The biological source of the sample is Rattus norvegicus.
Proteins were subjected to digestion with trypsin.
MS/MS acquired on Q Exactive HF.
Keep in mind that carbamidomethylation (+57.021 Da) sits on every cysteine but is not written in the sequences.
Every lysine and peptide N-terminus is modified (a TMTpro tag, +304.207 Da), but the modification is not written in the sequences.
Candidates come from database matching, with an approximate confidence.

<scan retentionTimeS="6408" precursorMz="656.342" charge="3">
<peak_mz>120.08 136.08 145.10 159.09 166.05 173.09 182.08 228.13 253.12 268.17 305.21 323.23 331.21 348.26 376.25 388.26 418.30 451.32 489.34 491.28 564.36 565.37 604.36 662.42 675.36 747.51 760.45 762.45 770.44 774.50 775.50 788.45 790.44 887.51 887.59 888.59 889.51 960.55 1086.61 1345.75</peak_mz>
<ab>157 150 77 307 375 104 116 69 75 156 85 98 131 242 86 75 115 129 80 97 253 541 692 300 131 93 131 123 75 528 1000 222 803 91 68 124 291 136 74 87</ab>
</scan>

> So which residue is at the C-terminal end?
That is methionine (M).

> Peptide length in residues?
Its length is 15 residues.

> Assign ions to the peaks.
mz,ion
166.05,y(1)
376.25,b(1)
489.34,b(2)
604.36,b(3)
790.44,b(4)
889.51,b(5)
960.55,b(6)
1345.75,b(10)
348.26,a(1)
762.45,a(4)
159.09,immonium W
305.21,cleaved tag

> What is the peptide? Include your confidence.
ALDWVASANLLDDIM(ox) (0.99)
Likely interfering peptide: ADPSIVQALSLYDGLV/3 at m/z 655.70, with b(2) 491.28, b(4) 675.36, b(5) 788.45, b(6) 887.51, b(8) 1086.61